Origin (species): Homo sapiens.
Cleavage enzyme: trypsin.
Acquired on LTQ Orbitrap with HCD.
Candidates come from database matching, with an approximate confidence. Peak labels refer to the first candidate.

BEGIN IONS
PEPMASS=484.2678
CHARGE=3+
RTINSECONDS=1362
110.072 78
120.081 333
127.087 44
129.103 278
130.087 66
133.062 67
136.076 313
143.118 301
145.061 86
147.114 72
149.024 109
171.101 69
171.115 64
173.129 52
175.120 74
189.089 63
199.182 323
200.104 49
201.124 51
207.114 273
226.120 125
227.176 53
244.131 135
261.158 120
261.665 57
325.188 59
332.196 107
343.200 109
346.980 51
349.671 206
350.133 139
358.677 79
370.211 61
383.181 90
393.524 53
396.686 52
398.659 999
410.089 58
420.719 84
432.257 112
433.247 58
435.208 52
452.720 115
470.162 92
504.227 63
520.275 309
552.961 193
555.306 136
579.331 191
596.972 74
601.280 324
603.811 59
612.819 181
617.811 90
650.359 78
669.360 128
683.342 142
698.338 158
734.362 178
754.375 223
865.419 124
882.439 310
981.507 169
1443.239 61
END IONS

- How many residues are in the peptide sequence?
  Length: 14 residues.

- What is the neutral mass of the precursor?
  Neutral mass = 3 × (m/z − 1.00728) = 1449.782 Da.

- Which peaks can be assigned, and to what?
  147.114 = y1 +K, 261.158 = y3 +GG, 332.196 = y4 +A, 433.247 = y5 +T, 520.275 = y6 +S, 683.342 = y7 +Y, 754.375 = y8 +A, 882.439 = y9 +Q, 981.507 = y10 +V, 555.306 = y11++ +K, 612.819 = y12++ +D, 669.360 = y13++ +L, 227.176 = b2 +LL, 129.103 = y1-H2O, 130.087 = y1-NH3, 244.131 = y3-NH3, 865.419 = y9-NH3, 603.811 = y12-H2O++, 199.182 = a2, 343.200 = internal DKV, 136.076 = imm Y

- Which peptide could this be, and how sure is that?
  * LLDKVQAYSTAGGK [confident, 99%]

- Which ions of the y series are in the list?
  y1, y3, y4, y5, y6, y7, y8, y9, y10, y11, y12 and y13.